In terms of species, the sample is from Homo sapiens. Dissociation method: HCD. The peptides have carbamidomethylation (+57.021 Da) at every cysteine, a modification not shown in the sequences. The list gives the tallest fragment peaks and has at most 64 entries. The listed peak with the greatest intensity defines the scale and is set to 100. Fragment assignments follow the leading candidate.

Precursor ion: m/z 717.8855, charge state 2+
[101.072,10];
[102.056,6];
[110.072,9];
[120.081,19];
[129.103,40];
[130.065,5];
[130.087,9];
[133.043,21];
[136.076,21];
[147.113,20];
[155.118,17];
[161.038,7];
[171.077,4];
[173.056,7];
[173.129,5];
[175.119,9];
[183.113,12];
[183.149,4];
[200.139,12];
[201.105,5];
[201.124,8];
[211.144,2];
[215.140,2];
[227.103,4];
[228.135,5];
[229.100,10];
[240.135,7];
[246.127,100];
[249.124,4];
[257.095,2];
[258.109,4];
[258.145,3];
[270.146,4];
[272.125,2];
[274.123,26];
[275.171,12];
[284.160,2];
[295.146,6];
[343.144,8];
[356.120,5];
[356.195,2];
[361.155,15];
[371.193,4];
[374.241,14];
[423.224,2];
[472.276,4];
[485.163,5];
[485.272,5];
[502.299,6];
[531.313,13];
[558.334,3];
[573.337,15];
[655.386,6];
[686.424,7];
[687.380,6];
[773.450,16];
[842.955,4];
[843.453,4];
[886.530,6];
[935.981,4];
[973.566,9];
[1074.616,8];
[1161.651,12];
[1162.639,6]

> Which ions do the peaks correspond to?
101.072 [immonium Q]; 129.103 [y1-H2O]; 130.087 [y1-NH3]; 133.043 [a1]; 147.113 [y1]; 200.139 [y2-H2O]; 201.124 [y2-NH3]; 228.135 [int(QV)]; 246.127 [a2]; 258.145 [y3-NH3]; 274.123 [b2]; 275.171 [y3]; 343.144 [b3-H2O]; 356.195 [int(AQVG)]; 361.155 [b3]; 374.241 [y4]; 485.272 [y5-NH3]; 502.299 [y5]; 573.337 [y6]; 686.424 [y7]; 773.450 [y8]; 886.530 [y9]; 973.566 [y10]; 1074.616 [y11]; 1161.651 [y12]

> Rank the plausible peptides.
1. CLSTSLSLAQVGAK 99%